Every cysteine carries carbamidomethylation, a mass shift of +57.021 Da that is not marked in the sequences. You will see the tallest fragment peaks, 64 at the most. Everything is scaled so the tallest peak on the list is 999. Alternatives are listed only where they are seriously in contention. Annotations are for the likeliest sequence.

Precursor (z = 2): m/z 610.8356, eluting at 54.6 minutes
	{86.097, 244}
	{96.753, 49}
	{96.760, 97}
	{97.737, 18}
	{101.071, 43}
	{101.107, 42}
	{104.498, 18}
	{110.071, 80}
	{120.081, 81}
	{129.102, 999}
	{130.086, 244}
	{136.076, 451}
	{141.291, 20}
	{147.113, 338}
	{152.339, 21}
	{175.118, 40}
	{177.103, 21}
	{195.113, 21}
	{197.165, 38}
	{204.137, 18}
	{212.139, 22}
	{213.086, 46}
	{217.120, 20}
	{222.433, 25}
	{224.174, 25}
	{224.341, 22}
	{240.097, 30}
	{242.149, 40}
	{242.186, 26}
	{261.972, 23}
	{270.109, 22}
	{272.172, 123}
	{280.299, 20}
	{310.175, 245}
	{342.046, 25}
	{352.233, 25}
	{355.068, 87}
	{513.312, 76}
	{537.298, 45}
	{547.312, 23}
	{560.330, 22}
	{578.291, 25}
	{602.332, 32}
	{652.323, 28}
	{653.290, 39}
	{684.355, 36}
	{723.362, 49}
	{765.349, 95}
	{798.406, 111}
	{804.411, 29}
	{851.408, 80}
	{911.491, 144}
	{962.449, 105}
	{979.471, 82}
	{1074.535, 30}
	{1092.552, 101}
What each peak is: 147.113 [y1], 310.175 [y2], 537.298 [y4], 652.323 [y5], 723.362 [y6], 851.408 [y7], 979.471 [y8], 1092.552 [y9], 242.186 [b2], 684.355 [b6], 798.406 [b7], 911.491 [b8], 1074.535 [b9], 129.102 [y1-H2O], 130.086 [y1-NH3], 962.449 [y8-NH3], 224.174 [b2-H2O], 352.233 [b3-H2O], 101.107 [a1], 602.332 [p-NH3++], 242.149 [internal LQ], 86.097 [imm. L/I], 101.071 [imm. Q], 136.076 [imm. Y]
Leading candidate: KLQQADNLYK
P(correct): 0.99
Lower-ranked matches: none in contention
Modified residues: none | Matched intensity: 73% | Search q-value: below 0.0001 | Source protein: Nucleolar protein 58 (TRIADDRAFT_30778, B3S885) | Measured neutral mass: 1219.657 Da

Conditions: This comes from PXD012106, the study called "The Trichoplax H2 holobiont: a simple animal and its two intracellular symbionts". Sample: Trichoplax sp. H2. Conditions of this sample: material: whole animals. The protease here was trypsin. The measurements used Q Exactive as the mass spectrometer and HCD for fragmentation.